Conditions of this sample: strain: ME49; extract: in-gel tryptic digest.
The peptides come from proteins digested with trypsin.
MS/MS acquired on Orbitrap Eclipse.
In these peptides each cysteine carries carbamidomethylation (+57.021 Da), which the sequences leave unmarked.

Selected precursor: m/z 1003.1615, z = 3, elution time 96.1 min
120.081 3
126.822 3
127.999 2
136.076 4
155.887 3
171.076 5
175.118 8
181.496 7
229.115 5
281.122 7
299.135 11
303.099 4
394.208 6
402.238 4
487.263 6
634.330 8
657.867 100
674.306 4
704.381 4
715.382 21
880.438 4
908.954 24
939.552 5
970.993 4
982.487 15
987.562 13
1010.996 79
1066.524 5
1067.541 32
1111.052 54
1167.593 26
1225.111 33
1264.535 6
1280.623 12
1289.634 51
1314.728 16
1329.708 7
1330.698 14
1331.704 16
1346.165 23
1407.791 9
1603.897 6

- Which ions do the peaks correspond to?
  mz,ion
120.081,imm(F)
175.118,y1
299.135,b4-H2O
634.330,y5
657.867,y11^2+
674.306,b7
715.382,y12^2+
880.438,y15^2+
908.954,y16^2+
982.487,y17^2+
1010.996,y18^2+
1067.541,y19^2+
1111.052,y20^2+
1167.593,y21^2+
1225.111,y22^2+
1280.623,y23-H2O^2+
1289.634,y23^2+
1314.728,y11
1346.165,y24^2+

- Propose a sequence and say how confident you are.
  AGSTIEDLSLGFGSQDDPNSLLRPQSFR
Assignment confidence: 0.99

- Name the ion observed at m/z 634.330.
  You are looking at y5 at m/z 634.330, which corresponds to the last 5 residues (PQSFR), charge 1+.

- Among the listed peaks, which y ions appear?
  y1, y5, y11, y12, y15, y16, y17, y18, y19, y20, y21, y22, y23 and y24.